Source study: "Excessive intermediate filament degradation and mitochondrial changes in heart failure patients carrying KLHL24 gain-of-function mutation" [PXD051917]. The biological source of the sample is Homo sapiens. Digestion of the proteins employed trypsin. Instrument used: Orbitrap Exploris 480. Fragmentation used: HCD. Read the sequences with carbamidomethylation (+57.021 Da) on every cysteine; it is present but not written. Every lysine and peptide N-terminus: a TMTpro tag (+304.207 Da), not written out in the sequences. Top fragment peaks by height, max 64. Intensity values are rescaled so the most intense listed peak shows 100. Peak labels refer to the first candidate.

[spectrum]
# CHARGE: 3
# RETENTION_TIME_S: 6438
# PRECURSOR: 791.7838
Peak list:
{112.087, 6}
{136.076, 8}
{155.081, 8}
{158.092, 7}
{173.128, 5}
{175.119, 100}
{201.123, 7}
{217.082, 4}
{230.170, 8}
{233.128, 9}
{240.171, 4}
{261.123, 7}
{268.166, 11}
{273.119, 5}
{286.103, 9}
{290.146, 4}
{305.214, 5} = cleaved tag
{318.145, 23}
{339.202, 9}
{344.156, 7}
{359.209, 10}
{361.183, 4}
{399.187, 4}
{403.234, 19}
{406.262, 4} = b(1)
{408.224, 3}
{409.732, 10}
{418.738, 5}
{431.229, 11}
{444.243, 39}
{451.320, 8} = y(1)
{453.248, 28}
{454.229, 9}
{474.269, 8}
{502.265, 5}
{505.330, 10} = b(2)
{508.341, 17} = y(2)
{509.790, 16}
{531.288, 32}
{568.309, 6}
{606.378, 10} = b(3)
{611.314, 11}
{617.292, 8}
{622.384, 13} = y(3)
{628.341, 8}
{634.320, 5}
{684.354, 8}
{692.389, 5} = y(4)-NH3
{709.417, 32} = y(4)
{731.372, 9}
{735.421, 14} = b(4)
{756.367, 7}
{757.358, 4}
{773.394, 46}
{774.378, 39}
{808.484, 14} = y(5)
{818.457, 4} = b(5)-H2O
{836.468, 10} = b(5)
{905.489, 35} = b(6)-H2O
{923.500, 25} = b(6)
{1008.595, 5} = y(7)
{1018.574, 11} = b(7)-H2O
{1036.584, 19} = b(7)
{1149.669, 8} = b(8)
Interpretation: TVTETSLLSESLVSNGK
P(correct): 99%
PTMs: only the fixed ones
Share of listed intensity explained: 29%
Bonds covered: 14 of 16
Species: Homo sapiens
Order not fixed by the main ion series: S9-E10, S11-L12